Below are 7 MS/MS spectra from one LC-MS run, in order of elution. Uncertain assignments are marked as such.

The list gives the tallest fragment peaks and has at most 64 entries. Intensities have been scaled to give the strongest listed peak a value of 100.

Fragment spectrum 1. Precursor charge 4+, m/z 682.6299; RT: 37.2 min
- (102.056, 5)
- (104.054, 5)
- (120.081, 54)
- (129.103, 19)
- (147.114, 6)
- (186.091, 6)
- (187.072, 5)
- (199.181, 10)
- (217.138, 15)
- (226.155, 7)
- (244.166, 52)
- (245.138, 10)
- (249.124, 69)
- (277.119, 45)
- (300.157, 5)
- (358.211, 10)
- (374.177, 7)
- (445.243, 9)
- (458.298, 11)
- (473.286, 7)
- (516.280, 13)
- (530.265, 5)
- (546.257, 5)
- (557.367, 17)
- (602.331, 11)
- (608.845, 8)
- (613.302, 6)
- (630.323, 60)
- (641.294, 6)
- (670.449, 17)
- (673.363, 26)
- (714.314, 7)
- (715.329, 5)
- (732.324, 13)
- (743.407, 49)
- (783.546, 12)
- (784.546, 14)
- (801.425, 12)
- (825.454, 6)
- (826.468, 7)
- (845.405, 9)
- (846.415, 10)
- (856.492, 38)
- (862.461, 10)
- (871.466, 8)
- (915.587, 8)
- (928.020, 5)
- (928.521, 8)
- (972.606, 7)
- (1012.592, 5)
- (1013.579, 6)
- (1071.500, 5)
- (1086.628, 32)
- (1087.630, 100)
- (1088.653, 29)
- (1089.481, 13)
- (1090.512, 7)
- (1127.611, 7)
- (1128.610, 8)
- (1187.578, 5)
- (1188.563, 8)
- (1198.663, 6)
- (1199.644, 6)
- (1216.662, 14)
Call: KVPVPDLEAYRWSLSLAQAEQVAR at M+1, 0.70
Explained peaks: 102.056 E immonium, 473.286 y(4), 602.331 y(5), 673.363 y(6), 801.425 y(7), 862.461 b(15)-H2O^2+, 871.466 b(15)^2+, 928.020 b(16)^2+, 928.521 b(16)^2+ iso1, 1127.611 b(20)^2+

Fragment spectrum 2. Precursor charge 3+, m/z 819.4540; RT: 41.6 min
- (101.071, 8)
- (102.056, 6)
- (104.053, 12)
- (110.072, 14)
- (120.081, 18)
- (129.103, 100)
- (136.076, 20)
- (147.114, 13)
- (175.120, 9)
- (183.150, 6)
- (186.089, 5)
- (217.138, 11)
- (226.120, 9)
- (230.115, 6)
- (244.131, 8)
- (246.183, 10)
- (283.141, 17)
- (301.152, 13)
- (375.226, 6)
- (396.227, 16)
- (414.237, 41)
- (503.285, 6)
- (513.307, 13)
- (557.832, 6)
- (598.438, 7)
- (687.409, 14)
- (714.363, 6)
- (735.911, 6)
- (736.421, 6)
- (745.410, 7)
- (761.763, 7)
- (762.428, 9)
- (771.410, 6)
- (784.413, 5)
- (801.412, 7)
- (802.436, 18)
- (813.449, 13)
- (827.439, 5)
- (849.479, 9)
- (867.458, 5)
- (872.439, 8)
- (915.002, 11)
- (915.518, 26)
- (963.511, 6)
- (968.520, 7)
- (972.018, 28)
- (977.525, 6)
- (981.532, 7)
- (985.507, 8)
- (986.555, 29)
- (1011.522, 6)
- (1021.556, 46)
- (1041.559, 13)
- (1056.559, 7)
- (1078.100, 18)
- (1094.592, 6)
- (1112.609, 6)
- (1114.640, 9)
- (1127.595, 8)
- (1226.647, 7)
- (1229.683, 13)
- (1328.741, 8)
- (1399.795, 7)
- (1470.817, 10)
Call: GDKIVNMNIAAVDKAIDALQEVK at M+1, 0.99
Explained peaks: 101.071 Q immonium, 102.056 E immonium, 104.053 M immonium, 129.103 y(1)-H2O, 147.114 y(1), 244.131 int DK, 246.183 y(2), 283.141 b(3)-H2O, 301.152 b(3), 375.226 y(3), 396.227 b(4)-H2O, 414.237 b(4), 503.285 y(4), 513.307 b(5), 557.832 y(10)^2+, 687.409 y(6), 735.911 y(14)^2+, 761.763 y(21)^3+, 784.413 y(7)-H2O, 802.436 y(7), 813.449 p-NH3^3+, 849.479 y(16)^2+, 872.439 b(8), 915.002 y(17)^2+, 915.518 y(8), 963.511 y(18)-NH3^2+, 968.520 b(19)-NH3^2+, 972.018 y(18)^2+, 985.507 b(9), 986.555 y(9), 1021.556 y(19)^2+, 1056.559 b(10), 1078.100 y(20)^2+, 1114.640 y(10), 1127.595 b(11), 1226.647 b(12), 1229.683 y(11), 1328.741 y(12), 1399.795 y(13), 1470.817 y(14)

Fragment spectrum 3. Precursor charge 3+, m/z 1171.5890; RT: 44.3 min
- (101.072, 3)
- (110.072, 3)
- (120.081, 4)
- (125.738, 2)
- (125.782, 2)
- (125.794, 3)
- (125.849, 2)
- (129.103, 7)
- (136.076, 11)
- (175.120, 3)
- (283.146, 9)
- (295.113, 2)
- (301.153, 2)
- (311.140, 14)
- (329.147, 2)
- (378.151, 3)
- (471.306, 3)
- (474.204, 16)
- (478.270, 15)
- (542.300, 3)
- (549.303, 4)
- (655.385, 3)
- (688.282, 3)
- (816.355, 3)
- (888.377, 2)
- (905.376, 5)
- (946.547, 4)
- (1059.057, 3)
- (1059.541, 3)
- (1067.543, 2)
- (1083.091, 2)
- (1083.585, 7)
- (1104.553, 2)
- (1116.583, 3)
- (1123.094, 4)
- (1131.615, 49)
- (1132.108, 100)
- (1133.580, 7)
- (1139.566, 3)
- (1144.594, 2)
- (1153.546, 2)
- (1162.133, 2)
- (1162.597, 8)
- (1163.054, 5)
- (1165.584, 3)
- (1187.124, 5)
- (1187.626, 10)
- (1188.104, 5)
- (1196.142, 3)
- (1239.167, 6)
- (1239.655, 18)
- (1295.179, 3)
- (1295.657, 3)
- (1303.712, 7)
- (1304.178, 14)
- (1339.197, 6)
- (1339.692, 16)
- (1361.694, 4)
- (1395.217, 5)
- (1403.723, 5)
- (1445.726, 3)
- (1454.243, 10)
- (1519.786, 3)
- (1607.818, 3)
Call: FYYMTQAESQ[+0.9840]PPTFVLFVNDADRIQAPYAK at M+1, 0.80
Explained peaks: 101.072 Q immonium, 120.081 F immonium, 129.103 y(1)-H2O, 136.076 Y immonium, 283.146 a(2), 295.113 int YM, 301.153 int TQA, 311.140 b(2), 329.147 int QAE, 474.204 b(3), 478.270 y(4), 542.300 int PPTFV, 549.303 y(5), 655.385 int PPTFVL, 688.282 b(5)-H2O, 816.355 b(6)-H2O, 888.377 b(7)-NH3, 905.376 b(7), 946.547 y(8), 1083.091 y(19)^2+, 1083.585 y(19)^2+ iso1, 1123.094 y(20)-NH3^2+, 1131.615 y(20)^2+, 1132.108 y(20)^2+ iso1, 1165.584 p-NH3^3+, 1187.124 y(21)-H2O^2+, 1187.626 y(21)-NH3^2+, 1196.142 y(21)^2+, 1239.655 y(22)^2+, 1295.179 y(23)-H2O^2+, 1295.657 y(23)-NH3^2+, 1304.178 y(23)^2+, 1339.692 y(24)^2+, 1361.694 y(12), 1395.217 y(25)-NH3^2+, 1403.723 y(25)^2+, 1445.726 y(26)-NH3^2+, 1454.243 y(26)^2+, 1519.786 y(27)^2+, 1607.818 y(14)

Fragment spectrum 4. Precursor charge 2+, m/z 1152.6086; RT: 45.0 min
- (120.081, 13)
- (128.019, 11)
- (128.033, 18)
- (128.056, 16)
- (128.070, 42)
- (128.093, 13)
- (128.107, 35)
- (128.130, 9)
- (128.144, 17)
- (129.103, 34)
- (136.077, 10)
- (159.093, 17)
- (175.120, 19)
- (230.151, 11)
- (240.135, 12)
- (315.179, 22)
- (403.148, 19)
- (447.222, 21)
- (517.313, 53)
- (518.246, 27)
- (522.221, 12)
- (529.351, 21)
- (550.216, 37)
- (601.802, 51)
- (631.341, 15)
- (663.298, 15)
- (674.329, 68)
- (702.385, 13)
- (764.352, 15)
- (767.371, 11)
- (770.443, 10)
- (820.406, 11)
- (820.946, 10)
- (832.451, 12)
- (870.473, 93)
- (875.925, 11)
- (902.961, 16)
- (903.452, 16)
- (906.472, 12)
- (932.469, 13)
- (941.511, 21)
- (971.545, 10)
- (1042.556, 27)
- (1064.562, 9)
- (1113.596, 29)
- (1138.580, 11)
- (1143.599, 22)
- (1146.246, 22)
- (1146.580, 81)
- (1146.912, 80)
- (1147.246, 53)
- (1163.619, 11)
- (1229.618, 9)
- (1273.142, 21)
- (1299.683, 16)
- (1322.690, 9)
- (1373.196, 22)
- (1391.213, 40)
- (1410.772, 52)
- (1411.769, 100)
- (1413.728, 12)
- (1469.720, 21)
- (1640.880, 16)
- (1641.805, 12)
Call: DATDFITKPINDDVLDIALGR at M+2, 0.50; else DATDFITKPIN[+0.9840]DDVLDIALGR at M+1, 0.30
Explained peaks under the best match: 120.081 F immonium, 175.120 y(1), 403.148 b(4), 522.221 a(5), 529.351 y(5), 550.216 b(5), 663.298 b(6), 764.352 b(7), 941.511 y(17)-H2O^2+, 971.545 y(9), 1064.562 b(20)^2+, 1410.772 y(13), 1411.769 y(13) iso1, 1641.805 b(15)-NH3

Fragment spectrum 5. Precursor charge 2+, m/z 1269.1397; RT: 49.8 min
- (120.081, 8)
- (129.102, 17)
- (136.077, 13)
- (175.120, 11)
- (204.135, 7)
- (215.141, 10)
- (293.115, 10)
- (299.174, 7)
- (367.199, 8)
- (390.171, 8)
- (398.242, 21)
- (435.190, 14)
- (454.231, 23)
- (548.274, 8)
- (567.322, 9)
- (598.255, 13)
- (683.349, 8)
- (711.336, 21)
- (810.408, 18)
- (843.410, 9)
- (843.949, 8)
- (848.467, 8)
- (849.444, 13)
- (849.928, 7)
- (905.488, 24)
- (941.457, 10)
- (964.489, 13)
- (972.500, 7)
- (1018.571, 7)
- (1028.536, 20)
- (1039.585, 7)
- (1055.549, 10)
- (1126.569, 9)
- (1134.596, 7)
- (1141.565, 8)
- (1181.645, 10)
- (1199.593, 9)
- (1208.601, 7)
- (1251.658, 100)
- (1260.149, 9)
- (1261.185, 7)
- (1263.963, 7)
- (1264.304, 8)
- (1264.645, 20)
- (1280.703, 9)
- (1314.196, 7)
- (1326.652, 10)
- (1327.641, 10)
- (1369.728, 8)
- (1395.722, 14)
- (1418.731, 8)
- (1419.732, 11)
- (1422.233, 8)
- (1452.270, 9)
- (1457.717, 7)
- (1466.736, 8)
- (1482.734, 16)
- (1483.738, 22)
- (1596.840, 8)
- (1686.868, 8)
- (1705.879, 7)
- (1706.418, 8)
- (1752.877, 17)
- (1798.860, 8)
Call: AAYEYLVMLGVNAGQLEM[+15.9949]ISYGK at M+1, 0.99
Explained peaks: 129.102 y(1)-H2O, 136.077 Y immonium, 204.135 y(2), 299.174 int GQL, 367.199 y(3), 390.171 int LEM[+15.9949], 435.190 b(4), 454.231 y(4), 567.322 y(5), 598.255 b(5), 683.349 a(6), 711.336 b(6), 810.408 b(7), 941.457 b(8), 1141.565 y(10), 1326.652 y(12), 1395.722 b(13), 1418.731 y(14)-CH4SO, 1419.732 y(14)-CH4SO iso1, 1482.734 y(14), 1483.738 y(14) iso1

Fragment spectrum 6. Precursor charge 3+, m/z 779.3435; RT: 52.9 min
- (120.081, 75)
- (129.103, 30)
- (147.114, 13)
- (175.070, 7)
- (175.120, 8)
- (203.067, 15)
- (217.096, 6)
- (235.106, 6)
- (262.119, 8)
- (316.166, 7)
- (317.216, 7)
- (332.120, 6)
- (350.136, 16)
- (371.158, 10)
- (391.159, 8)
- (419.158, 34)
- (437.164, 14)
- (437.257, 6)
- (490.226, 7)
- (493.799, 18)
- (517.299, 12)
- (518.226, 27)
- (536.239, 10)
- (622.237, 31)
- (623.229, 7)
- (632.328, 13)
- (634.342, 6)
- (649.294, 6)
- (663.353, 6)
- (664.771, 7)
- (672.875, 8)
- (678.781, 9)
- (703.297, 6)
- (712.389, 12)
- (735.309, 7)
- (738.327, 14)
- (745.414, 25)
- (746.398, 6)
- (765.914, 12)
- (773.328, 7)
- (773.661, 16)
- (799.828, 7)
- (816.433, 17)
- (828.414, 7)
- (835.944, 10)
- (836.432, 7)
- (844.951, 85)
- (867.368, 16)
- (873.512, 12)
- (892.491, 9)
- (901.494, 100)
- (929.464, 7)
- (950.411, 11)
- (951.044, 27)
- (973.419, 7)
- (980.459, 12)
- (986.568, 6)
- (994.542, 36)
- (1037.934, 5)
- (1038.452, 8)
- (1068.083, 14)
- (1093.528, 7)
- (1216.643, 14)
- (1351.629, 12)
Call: FNEMQESPLEIIESVDMMR and a potassium ion in place of a proton (+37.956 Da), position not fixed by the fragments, 0.40
Explained peaks: 120.081 F immonium, 175.120 y(1), 262.119 b(2), 391.159 b(3), 738.327 y(6), 773.328 p-H2O^3+, 773.661 p-NH3^3+, 867.368 y(7), 973.419 y(16)^2+, 980.459 y(8), 1037.934 y(17)^2+, 1093.528 y(9)

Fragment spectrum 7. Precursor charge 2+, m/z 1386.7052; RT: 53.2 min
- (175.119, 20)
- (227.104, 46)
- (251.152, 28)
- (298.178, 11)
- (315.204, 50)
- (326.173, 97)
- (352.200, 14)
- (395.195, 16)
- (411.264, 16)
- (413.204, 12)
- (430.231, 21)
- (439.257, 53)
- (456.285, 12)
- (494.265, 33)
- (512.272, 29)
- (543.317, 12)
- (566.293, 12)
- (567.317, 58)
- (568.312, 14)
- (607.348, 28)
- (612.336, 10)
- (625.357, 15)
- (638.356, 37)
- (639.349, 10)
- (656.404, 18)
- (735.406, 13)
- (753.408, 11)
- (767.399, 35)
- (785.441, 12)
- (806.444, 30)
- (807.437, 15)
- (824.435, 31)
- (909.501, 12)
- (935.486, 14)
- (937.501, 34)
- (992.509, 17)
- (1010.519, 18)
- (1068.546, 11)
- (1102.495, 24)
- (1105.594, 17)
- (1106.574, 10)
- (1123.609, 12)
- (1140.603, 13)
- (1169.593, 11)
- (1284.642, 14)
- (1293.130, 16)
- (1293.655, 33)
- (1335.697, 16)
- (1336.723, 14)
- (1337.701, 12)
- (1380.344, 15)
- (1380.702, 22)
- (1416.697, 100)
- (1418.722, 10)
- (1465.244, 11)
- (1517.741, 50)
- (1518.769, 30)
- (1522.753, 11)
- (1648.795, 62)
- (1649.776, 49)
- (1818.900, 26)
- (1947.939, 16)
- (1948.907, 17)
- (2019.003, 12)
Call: SVPEVLQAEGIMTPEEFEELLDPAK at M+1, 0.99
Explained peaks: 227.104 int PE, 298.178 y(3)-NH3, 315.204 y(3), 326.173 int VPE, 395.195 b(4)-H2O, 413.204 b(4), 430.231 y(4), 439.257 int PEVL, 494.265 b(5)-H2O, 512.272 b(5), 543.317 y(5), 567.317 int PEVLQ, 607.348 b(6)-H2O, 625.357 b(6), 638.356 int PEVLQA, 656.404 y(6), 735.406 b(7)-H2O, 753.408 b(7), 785.441 y(7), 806.444 b(8)-H2O, 807.437 b(8)-NH3, 935.486 b(9)-H2O, 992.509 b(10)-H2O, 1010.519 b(10), 1105.594 b(11)-H2O, 1106.574 b(11)-NH3, 1123.609 b(11), 1284.642 y(23)-NH3^2+, 1293.130 y(23)^2+, 1337.701 b(13)-H2O, 1416.697 y(12), 1517.741 y(13), 1648.795 y(14), 1818.900 y(16), 1947.939 y(17)

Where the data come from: Species listed for the study: Nitratidesulfovibrio vulgaris str. Hildenborough and Methanococcus maripaludis S2. Recorded for this sample: material: whole cells; medium: CCMA medium, anaerobic, 37 °C; time: stationary phase. Digested with trypsin. Run on Orbitrap Exploris 480, fragmented with HCD.